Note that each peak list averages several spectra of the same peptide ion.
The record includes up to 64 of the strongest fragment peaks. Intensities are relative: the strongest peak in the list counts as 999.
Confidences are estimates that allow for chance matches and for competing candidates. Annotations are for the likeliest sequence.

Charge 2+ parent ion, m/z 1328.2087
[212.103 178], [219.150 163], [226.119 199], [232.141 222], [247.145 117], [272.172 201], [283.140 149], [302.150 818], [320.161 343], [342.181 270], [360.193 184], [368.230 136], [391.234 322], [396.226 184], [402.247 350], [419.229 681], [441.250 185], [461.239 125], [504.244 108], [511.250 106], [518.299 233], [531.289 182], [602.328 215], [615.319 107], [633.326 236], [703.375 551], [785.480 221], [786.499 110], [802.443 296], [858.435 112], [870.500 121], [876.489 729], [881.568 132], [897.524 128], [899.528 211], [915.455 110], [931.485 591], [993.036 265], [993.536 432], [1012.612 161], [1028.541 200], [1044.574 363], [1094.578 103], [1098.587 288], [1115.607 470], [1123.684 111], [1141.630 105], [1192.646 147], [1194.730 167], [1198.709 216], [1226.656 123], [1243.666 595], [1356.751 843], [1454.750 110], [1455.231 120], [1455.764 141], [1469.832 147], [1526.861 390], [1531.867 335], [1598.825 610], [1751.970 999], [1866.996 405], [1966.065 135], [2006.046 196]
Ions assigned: 1751.970 -> y17; 1356.751 -> y13; 302.150 -> int ATF-H2O; 876.489 -> y17²⁺; 419.229 -> int ATFV; 1243.666 -> y12; 931.485 -> y9; 703.375 -> y7; 1115.607 -> y11; 1866.996 -> y18; 1526.861 -> y15; 1044.574 -> y10; 402.247 -> y4; 320.161 -> int ATF; 802.443 -> y8; 1098.587 -> y11-NH3; 232.141 -> y2; 602.328 -> y6; 226.119 -> int PQ; 396.226 -> int PQGI; 531.289 -> y5; 219.150 -> int FV-CO; 283.140 -> int PQG; 1192.646 -> y23²⁺; 1469.832 -> y14; 1966.065 -> y19; 461.239 -> int FVVD; 247.145 -> int FV
ID: DRATFVVDPQGIIQAIEVTAEGIGR
ID confidence: almost certain, 99%
Mods: none | Formula: C116H191N33O38 | Explained intensity: 61% | Bonds covered: 17 of 24 | Source protein: Alkyl hydroperoxide reductase C (ahpC, P0AE08) | Taxon: Escherichia coli | Residues whose order the peaks leave open: D1-R2, A3-V6, P9-Q10, G22-I23, G24-R25

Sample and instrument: The specimen is from Escherichia coli. Precursors were fragmented using HCD.